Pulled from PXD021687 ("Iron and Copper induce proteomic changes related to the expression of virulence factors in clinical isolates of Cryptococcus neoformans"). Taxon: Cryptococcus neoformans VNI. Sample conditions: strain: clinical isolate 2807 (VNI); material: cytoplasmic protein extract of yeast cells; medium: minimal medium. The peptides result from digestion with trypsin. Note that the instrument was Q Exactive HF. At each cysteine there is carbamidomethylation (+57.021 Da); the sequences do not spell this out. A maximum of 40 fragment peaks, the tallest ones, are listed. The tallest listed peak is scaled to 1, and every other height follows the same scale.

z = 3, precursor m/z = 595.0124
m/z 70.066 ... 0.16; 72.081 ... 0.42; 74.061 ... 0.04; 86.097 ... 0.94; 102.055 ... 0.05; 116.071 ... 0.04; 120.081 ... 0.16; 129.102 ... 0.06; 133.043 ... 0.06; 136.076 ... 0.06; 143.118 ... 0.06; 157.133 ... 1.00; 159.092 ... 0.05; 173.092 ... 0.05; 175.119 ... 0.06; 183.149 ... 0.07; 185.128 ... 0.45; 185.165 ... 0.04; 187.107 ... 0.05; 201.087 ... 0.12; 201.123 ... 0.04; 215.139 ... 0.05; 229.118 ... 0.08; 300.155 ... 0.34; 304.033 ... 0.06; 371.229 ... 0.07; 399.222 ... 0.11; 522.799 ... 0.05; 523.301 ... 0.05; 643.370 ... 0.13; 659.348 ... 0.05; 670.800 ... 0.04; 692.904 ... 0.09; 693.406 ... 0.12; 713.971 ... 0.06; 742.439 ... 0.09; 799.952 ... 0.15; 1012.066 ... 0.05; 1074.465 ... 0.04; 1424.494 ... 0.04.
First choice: ALDVVQIPERVLQFR, fairly high
Mods: none
Chemical formula: C81H135N23O22
Calculated monoisotopic mass: 1782.0152 Da
Explained intensity: 81%
Cleavages seen: 6 of 14
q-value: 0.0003
Protein: Glutamate dehydrogenase (CNAG_01577, J9VTK1)
Residues: 34-48
Protein's organism: Cryptococcus neoformans
Residues the ladder does not order: A1-L2, Q6-I7, P8-F14
Labelled peaks: 70.066 (imm. P), 72.081 (imm. V), 86.097 (imm. L/I), 102.055 (imm. E), 120.081 (imm. F), 157.133 (a2), 175.119 (y1), 185.128 (b2), 201.123 (internal LD-CO), 229.118 (internal LD), 300.155 (b3), 371.229 (a4), 399.222 (b4), 522.799 (y8 2+), 523.301 (y8 2+ isotope), 643.370 (y10 2+), 692.904 (y11 2+), 693.406 (y11 2+ isotope), 742.439 (y12 2+), 799.952 (y13 2+)